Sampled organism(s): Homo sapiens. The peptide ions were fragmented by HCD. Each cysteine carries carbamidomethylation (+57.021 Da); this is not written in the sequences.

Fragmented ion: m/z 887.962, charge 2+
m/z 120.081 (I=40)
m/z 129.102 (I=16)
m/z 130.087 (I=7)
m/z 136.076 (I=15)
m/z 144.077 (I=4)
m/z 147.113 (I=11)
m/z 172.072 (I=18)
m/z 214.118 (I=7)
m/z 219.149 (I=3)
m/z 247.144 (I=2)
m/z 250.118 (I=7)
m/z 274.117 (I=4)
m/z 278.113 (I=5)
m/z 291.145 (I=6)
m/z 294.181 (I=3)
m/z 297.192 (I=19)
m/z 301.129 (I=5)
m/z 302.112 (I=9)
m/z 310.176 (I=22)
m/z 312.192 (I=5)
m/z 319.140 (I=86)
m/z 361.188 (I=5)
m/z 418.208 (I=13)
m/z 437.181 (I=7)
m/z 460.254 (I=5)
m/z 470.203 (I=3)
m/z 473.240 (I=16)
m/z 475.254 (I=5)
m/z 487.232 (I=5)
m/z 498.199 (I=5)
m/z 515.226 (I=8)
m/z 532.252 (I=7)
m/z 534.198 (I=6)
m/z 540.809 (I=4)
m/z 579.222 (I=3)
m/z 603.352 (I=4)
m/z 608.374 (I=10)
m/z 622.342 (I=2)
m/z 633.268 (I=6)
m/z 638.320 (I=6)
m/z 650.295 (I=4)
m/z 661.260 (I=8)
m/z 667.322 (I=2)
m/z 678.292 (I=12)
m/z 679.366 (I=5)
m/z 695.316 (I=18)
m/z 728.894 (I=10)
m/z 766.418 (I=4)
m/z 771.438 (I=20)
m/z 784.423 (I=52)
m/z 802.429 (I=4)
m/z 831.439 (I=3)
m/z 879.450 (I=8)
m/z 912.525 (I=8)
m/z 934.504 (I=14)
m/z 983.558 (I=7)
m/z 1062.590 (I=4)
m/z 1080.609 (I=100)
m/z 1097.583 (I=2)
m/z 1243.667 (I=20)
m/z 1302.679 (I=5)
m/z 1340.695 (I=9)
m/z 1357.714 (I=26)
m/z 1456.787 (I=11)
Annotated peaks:
m/z 120.081: imm. F
m/z 129.102: y1-H2O+
m/z 130.087: y1-NH3+
m/z 136.076: imm. Y
m/z 144.077: a2+
m/z 147.113: y1+
m/z 172.072: b2+
m/z 214.118: internal VN
m/z 219.149: internal FV-CO
m/z 247.144: internal FV
m/z 250.118: internal NY-CO
m/z 278.113: internal NY
m/z 291.145: a3+
m/z 294.181: internal PTL-H2O
m/z 297.192: internal PAK
m/z 301.129: b3-H2O+
m/z 302.112: b3-NH3+
m/z 310.176: y2+
m/z 312.192: internal PTL
m/z 319.140: b3+
m/z 361.188: internal FVN
m/z 418.208: b4+
m/z 460.254: internal YPAK
m/z 473.240: y3+
m/z 475.254: internal PTLY
m/z 515.226: b5-NH3+
m/z 532.252: b5+
m/z 540.809: y9++
m/z 608.374: internal PAKPTL
m/z 622.342: y10++
m/z 638.320: internal PTLYY
m/z 667.322: a6+
m/z 678.292: b6-NH3+
m/z 679.366: y11++
m/z 695.316: b6+
m/z 728.894: y12++
m/z 766.418: y6-H2O+
m/z 784.423: y6+
m/z 802.429: y13++
m/z 879.450: prec-NH3++
m/z 912.525: y7+
m/z 983.558: y8+
m/z 1062.590: y9-H2O+
m/z 1080.609: y9+
m/z 1243.667: y10+
m/z 1302.679: b12+
m/z 1340.695: y11-NH3+
m/z 1357.714: y11+
m/z 1456.787: y12+
ID: NGFVNYPAKPTLYYK, secure
Modified residues: none; Explained intensity: 88%; Source protein: Beta-2-glycoprotein 1 (APOH, P02749); Measured neutral mass: 1773.909 Da; Order not fixed by the main ion series: N1-G2, P10-L12